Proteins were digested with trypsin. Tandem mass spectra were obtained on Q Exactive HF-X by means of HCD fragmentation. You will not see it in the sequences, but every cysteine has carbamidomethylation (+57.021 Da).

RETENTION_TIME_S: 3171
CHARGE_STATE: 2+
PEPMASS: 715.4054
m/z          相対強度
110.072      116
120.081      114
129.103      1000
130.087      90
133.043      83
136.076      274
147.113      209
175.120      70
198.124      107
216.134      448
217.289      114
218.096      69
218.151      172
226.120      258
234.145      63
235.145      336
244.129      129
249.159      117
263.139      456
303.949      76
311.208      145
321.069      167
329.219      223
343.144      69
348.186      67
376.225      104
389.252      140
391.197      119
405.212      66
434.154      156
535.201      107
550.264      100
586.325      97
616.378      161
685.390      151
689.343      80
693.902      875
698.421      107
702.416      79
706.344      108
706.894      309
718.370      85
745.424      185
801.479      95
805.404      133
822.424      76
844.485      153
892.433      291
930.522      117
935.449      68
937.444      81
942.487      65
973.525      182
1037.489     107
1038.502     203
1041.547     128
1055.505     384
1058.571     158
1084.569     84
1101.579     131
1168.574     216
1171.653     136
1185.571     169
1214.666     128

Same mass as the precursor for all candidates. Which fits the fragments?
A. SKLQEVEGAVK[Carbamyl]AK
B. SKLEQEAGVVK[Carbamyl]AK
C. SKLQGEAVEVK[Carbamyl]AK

A: SKLQEVEGAVK[Carbamyl]AK. In terms of matched b and y ions, the counts are 15 for A, 11 for B and 10 for C.

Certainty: 90%
Ion assignments: 129.103 is y1-H2O, 130.087 is y1-NH3, 147.113 is y1, 198.124 is b2-H2O, 216.134 is b2, 218.151 is y2, 311.208 is b3-H2O, 329.219 is b3, 389.252 is y3, 586.325 is b5, 616.378 is y6, 685.390 is b6, 706.894 is parent-NH3²⁺, 745.424 is y7, 844.485 is y8, 942.487 is b9, 973.525 is y9, 1041.547 is b10, 1084.569 is y10-NH3, 1101.579 is y10, 1214.666 is y11